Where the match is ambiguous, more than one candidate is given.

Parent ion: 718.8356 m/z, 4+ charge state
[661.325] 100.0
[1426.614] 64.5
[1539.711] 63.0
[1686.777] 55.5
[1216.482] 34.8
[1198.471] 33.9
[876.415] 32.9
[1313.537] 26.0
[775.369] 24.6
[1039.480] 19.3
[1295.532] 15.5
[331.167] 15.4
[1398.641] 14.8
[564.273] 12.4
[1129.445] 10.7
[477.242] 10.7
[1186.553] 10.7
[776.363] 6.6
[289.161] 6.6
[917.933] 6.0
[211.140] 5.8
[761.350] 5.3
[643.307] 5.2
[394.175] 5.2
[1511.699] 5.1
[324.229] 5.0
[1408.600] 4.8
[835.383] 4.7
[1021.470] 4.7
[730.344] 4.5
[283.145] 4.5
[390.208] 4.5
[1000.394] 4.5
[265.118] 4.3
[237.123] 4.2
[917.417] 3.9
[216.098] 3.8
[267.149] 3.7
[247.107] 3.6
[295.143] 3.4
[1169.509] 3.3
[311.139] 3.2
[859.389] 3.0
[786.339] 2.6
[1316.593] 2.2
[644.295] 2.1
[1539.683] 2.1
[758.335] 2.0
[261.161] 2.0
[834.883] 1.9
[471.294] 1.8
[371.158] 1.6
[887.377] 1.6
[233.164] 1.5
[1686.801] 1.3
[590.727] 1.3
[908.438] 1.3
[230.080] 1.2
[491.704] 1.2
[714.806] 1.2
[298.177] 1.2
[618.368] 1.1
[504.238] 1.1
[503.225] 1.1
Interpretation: YTHTHSGSEESPILFFYTNPSSTGGR (0.99)
Monoisotopic mass: 2871.3100 Da
Precursor error: +1.1 ppm
Backbone bonds with an ion: 16 of 25
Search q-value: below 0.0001
Residues whose order the peaks leave open: Y1-T2, H3-T4, H5-E10, G24-R26
Peak annotations: 289.161 [y3] | 390.208 [y4] | 477.242 [y5] | 564.273 [y6] | 661.325 [y7] | 331.167 [y7++] | 775.369 [y8] | 876.415 [y9] | 1039.480 [y10] | 1186.553 [y11] | 265.118 [b2] | 503.225 [b4] | 1129.445 [b10] | 1216.482 [b11] | 1313.537 [b12] | 1426.614 [b13] | 1539.711 [b14] | 1686.777 [b15] | 917.417 [b16++] | 643.307 [y7-H2O] | 644.295 [y7-NH3] | 758.335 [y8-NH3] | 859.389 [y9-NH3] | 1021.470 [y10-H2O] | 1169.509 [y11-NH3] | 1316.593 [y12-NH3] | 247.107 [b2-H2O] | 491.704 [b9-H2O++] | 1198.471 [b11-H2O] | 1295.532 [b12-H2O] | 1408.600 [b13-H2O] | 761.350 [b14-H2O++] | 834.883 [b15-H2O++] | 237.123 [a2] | 216.098 [internal TN] | 233.164 [internal LF-CO] | 261.161 [internal LF] | 267.149 [internal FF-CO] | 283.145 [internal FY-CO] | 295.143 [internal FF] | 298.177 [internal SPI] | 311.139 [internal FY] | 324.229 [internal PIL] | 471.294 [internal PILF] | 618.368 [internal PILFF]

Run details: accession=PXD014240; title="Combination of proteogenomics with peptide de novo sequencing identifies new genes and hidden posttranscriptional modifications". Source organism: Sordaria macrospora. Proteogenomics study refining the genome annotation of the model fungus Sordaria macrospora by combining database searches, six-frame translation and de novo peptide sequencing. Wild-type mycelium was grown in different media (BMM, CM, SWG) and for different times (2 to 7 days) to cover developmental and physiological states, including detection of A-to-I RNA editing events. Recorded for this sample: strain: R19027 (wild type); genotype: wild type; genome: PRJNA391581; material: mycelium; time: 7 days; medium: BMM liquid medium; method: trypsin digestion, pH 8. The digest was prepared with trypsin.